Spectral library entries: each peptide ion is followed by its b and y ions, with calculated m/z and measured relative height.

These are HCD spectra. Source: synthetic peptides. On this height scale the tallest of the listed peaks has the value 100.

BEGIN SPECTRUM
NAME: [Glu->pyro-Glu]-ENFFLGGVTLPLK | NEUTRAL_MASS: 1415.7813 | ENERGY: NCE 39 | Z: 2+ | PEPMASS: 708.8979
# m/z	intensity [%]	ion
147.11	18	y1
226.08	8	b2
260.20	11	y2
357.25	100	y3
373.15	70	b3
470.33	11	y4
520.22	16	b4
571.38	7	y5
633.30	3	b5
670.45	2	y6
690.32	3	b6
727.47	6	y7
784.49	32	y8
897.58	11	y9
1044.65	1	y10
END SPECTRUM

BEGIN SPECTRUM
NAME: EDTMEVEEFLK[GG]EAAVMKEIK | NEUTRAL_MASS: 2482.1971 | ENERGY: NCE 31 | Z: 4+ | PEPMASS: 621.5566
# m/z	intensity [%]	ion
147.11	32	y1
245.08	20	b2
260.20	43	y2
346.12	11	b3
389.24	7	y3
409.74	9	y7^2
445.26	9	y8^2
458.60	17	y11^3
507.62	23	y12^3
509.78	16	y9^2
517.33	14	y4
593.65	10	y14^3
626.67	25	y15^3
630.85	59	y10^2
648.37	39	y5
669.69	17	y16^3
687.39	73	y11^2
713.37	23	y17^3
747.44	24	y6
760.93	56	y12^2
818.48	28	y7
825.45	97	y13^2
889.52	16	y8
889.97	100	y14^2
939.51	41	y15^2
1004.03	32	y16^2
1018.56	13	y9
1260.70	7	y10
END SPECTRUM

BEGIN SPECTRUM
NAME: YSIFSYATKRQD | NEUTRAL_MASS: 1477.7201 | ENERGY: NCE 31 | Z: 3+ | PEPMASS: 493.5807
# m/z	intensity [%]	ion
251.10	21	b2
262.10	1	y2
324.18	2	y5^2
359.70	5	y6^2
418.20	11	y3
441.23	20	y7^2
484.74	43	y8^2
546.30	10	y4
558.28	100	y9^2
614.82	45	y10^2
647.35	29	y5
658.34	69	y11^2
718.38	41	y6
881.45	24	y7
968.48	44	y8
1115.55	21	y9
END SPECTRUM

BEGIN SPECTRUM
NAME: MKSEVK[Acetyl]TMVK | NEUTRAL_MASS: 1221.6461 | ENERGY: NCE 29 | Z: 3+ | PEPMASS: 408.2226
# m/z	intensity [%]	ion
147.11	61	y1
239.64	4	y4^2
246.18	46	y2
260.14	19	b2
324.69	12	y5^2
347.17	4	b3
374.23	3	y6^2
377.22	27	y3
476.22	18	b4
478.27	100	y4
546.31	38	y9^2
575.29	22	b5
648.37	57	y5
747.44	11	y6
846.44	8	b7
876.49	3	y7
963.52	13	y8
END SPECTRUM

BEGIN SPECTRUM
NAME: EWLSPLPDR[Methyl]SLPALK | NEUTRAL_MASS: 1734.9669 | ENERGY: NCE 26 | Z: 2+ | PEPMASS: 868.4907
# m/z	intensity [%]	ion
147.11	15	y1
260.20	14	y2
316.13	62	b2
428.29	74	y4
429.21	20	b3
516.25	13	b4
610.87	75	y11^2
654.39	67	y12^2
710.93	64	y13^2
738.90	31	b13^2
795.44	17	b14^2
798.52	12	y7
803.97	16	y14^2
1010.60	20	y9
1220.74	100	y11
1307.77	45	y12
1308.69	78	b11
1420.85	15	y13
1476.78	18	b13
1589.87	13	b14
END SPECTRUM

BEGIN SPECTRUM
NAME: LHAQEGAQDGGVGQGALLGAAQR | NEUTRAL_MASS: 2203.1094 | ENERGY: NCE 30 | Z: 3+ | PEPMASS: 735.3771
# m/z	intensity [%]	ion
175.12	8	y1
251.15	12	b2
303.18	4	y2
322.19	6	b3
354.18	2	b7^2
374.21	10	y3
445.25	12	y4
450.25	7	b4
502.27	100	y5
504.23	4	b10^2
532.74	10	b11^2
579.29	8	b5
582.28	4	b12^2
610.79	4	b13^2
615.36	60	y6
636.31	6	b6
674.82	4	b14^2
703.33	21	b15^2
707.35	14	b7
728.44	41	y7
738.84	8	b16^2
795.39	3	b17^2
799.48	16	y8
835.41	11	b8
856.50	64	y9
950.43	9	b9
984.56	12	y10
1007.45	6	b10
1041.58	43	y11
1064.48	35	b11
1163.54	18	b12
1220.57	6	b13
1254.69	2	y14
END SPECTRUM

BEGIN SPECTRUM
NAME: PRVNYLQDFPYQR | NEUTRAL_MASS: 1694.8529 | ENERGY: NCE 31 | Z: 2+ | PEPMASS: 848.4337
# m/z	intensity [%]	ion
175.12	26	y1
254.16	11	b2
303.18	3	y2
353.23	2	b3
467.27	2	b4
493.76	4	b8^2
563.29	12	y4
567.29	1	b9^2
630.34	2	b5
710.36	100	y5
743.42	3	b6
825.39	5	y6
871.48	4	b7
953.45	5	y7
986.51	69	b8
1066.53	3	y8
1133.57	7	b9
1229.59	2	y9
1343.64	2	y10
1442.71	2	y11
1521.75	1	b12
END SPECTRUM

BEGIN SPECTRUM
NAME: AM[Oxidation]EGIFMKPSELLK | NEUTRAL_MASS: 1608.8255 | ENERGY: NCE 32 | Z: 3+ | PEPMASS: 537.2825
# m/z	intensity [%]	ion
147.11	27	y1
219.08	21	b2
260.20	12	y2
343.71	20	y6^2
348.12	4	b3
373.28	9	y3
405.14	5	b4
407.76	8	y7^2
473.28	5	y8^2
502.32	2	y4
518.23	3	b5
546.81	25	y9^2
589.36	7	y5
603.35	5	y10^2
631.86	27	y11^2
665.30	3	b6
686.41	100	y6
696.38	48	y12^2
769.90	10	y13^2
814.50	20	y7
945.54	14	y8
1092.61	13	y9
1262.72	1	y11
END SPECTRUM

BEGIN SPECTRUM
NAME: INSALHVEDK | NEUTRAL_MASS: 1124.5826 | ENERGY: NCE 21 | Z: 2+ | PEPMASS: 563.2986
# m/z	intensity [%]	ion
228.13	67	b2
262.14	33	y2
506.76	100	y9^2
898.46	67	y8
END SPECTRUM

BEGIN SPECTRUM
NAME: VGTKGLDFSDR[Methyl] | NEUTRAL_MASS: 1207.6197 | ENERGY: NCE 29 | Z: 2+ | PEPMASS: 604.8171
# m/z	intensity [%]	ion
157.10	3	b2
189.13	22	y1
258.14	2	b3
386.24	2	b4
391.19	3	y3
443.26	6	b5
476.25	34	y8^2
526.77	22	y9^2
538.26	22	y4
555.28	31	y10^2
556.35	6	b6
653.29	21	y5
671.37	10	b7
766.37	14	y6
823.39	100	y7
951.49	11	y8
1020.50	8	b10
1052.54	3	y9
1109.56	2	y10
END SPECTRUM

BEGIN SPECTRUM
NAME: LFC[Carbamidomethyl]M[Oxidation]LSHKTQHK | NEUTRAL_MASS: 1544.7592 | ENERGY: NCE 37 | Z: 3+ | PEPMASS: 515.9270
# m/z	intensity [%]	ion
147.11	75	y1
261.16	38	b2
284.17	90	y2
389.72	19	y6^2
412.23	10	y3
433.24	22	y7^2
489.78	21	y8^2
513.28	90	y4
563.30	24	y9^2
641.37	71	y5
643.31	100	y10^2
716.84	51	y11^2
778.43	67	y6
865.46	78	y7
978.55	54	y8
1125.58	13	y9
END SPECTRUM

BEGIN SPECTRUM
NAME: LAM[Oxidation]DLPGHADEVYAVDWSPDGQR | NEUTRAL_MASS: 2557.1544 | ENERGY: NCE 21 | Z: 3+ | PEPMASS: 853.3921
# m/z	intensity [%]	ion
175.12	5	y1
185.13	2	b2
286.64	3	y5^2
332.16	2	b3
360.20	11	y3
423.20	7	y7^2
447.19	7	b4
475.23	3	y4
480.71	3	y8^2
530.25	10	y9^2
560.27	13	b5
565.76	4	y10^2
572.28	100	y5
583.76	16	b11^2
633.30	36	b12^2
647.30	13	y11^2
659.31	100	y6
714.83	48	b13^2
750.35	98	b14^2
799.88	36	b15^2
845.39	65	y7
851.41	1	b8
857.39	54	b16^2
922.45	1	b9
950.43	22	b17^2
951.42	11	y17^2
960.42	91	y8
993.95	24	b18^2
999.95	10	y18^2
1037.47	1	b10
1042.48	2	b19^2
1056.49	2	y19^2
1059.49	34	y9
1114.01	2	y20^2
1130.52	20	y10
1166.51	6	b11
1187.52	2	y21^2
1265.58	22	b12
1293.59	9	y11
1428.65	7	b13
1499.68	9	b14
1598.75	3	b15
1713.78	5	b16
END SPECTRUM

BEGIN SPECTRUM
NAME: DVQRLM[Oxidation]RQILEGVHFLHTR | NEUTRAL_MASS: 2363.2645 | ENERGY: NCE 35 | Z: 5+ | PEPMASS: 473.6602
# m/z	intensity [%]	ion
175.12	43	y1
207.12	13	y3^2
215.10	19	b2
250.13	3	b4^2
263.66	5	y4^2
270.82	15	y6^3
276.17	27	y2
322.85	12	y8^3
337.19	21	y5^2
348.52	1	b8^3
403.56	1	y10^3
405.72	100	y6^2
413.23	59	y3
455.26	8	y7^2
483.77	43	y8^2
483.94	7	y12^3
499.26	3	b4
526.31	77	y4
535.97	1	y13^3
548.29	43	y9^2
578.82	31	b9^2
604.83	15	y10^2
612.35	3	b5
635.36	11	b10^2
661.37	4	y11^2
673.38	72	y5
699.88	3	b11^2
725.40	5	y12^2
728.39	7	b12^2
777.92	4	b13^2
810.44	9	y6
END SPECTRUM

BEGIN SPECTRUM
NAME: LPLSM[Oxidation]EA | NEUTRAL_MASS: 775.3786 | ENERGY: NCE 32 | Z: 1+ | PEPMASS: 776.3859
# m/z	intensity [%]	ion
211.14	89	b2
219.10	9	y2
324.23	38	b3
366.13	29	y3
411.26	43	b4
453.16	40	y4
558.30	26	b5
566.25	3	y5
663.30	100	y6
687.34	28	b6
END SPECTRUM